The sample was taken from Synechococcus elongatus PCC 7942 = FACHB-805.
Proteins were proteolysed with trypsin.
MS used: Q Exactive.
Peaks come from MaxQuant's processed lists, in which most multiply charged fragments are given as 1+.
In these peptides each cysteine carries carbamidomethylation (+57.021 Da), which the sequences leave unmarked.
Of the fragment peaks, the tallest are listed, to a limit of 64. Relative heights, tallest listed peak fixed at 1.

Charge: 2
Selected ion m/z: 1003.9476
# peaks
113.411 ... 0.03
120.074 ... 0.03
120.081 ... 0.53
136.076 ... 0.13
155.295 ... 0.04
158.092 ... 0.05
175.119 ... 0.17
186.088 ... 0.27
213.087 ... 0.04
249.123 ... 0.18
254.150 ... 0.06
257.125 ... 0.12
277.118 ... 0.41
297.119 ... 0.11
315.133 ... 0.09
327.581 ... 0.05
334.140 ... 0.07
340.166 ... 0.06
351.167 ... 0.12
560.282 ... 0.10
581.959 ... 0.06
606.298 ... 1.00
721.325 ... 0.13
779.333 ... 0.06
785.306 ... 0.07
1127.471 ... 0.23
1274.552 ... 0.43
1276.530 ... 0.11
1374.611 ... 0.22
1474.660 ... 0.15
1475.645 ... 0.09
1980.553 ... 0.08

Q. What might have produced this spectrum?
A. FEGQATVFNYEDGPNYR (99%)

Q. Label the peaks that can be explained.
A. 175.119 is y1+, 606.298 is y5+, 721.325 is y6+, 1127.471 is y9+, 1274.552 is y10+, 1474.660 is y12+, 277.118 is b2+, 334.140 is b3+, 158.092 is y1-NH3+, 249.123 is a2+, 186.088 is internal GQ, 257.125 is internal GQA, 120.081 is imm. F, 136.076 is imm. Y

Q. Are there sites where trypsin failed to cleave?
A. No.

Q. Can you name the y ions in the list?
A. y1, y5, y6, y9, y10 and y12.

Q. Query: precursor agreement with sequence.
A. Theoretical m/z 1003.9476; mass error 0.0 ppm.

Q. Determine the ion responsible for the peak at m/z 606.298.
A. The ion observed at m/z 606.298 is y5+. It represents the last 5 residues (GPNYR), charge 1+.